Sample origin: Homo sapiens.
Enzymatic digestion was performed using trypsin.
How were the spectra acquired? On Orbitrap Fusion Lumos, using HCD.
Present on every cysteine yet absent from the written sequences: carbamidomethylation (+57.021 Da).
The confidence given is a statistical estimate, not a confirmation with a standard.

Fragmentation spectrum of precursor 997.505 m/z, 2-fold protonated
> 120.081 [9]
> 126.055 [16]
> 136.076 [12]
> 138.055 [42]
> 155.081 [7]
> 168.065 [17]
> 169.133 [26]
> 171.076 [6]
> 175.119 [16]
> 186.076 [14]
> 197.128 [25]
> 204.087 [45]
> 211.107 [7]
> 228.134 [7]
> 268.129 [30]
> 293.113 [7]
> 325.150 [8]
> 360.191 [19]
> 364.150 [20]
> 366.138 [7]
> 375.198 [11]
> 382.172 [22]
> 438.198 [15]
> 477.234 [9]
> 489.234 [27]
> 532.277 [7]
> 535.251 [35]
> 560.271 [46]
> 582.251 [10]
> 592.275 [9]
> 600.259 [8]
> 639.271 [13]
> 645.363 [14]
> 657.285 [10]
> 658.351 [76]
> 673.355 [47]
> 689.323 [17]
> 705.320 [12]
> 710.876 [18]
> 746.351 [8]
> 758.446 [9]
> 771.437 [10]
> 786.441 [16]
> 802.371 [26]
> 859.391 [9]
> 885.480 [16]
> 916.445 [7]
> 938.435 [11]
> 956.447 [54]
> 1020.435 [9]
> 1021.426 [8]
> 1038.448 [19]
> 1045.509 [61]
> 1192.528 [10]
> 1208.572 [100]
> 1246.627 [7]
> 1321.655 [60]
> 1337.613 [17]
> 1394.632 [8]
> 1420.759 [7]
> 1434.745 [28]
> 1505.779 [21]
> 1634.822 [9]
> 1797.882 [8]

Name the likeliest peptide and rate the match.
PVYEALLYCNIPSVAER (prob. 0.99)

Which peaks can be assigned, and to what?
| m/z | ion |
|---|---|
| 136.076 | Imm-Y |
| 169.133 | a2 |
| 175.119 | y1 |
| 197.128 | b2 |
| 228.134 | internal NI |
| 293.113 | internal YE |
| 360.191 | b3 |
| 364.150 | internal YEA |
| 375.198 | y3 |
| 477.234 | internal YEAL |
| 489.234 | b4 |
| 532.277 | a5 |
| 560.271 | b5 |
| 645.363 | a6 |
| 658.351 | y6 |
| 673.355 | b6 |
| 758.446 | a7 |
| 771.437 | y7 |
| 786.441 | b7 |
| 885.480 | y8 |
| 1045.509 | y9 |
| 1208.572 | y10 |
| 1321.655 | y11 |
| 1434.745 | y12 |
| 1505.779 | y13 |
| 1634.822 | y14 |
| 1797.882 | y15 |

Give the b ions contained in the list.
b2, b3, b4, b5, b6 and b7.

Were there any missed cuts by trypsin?
No, none.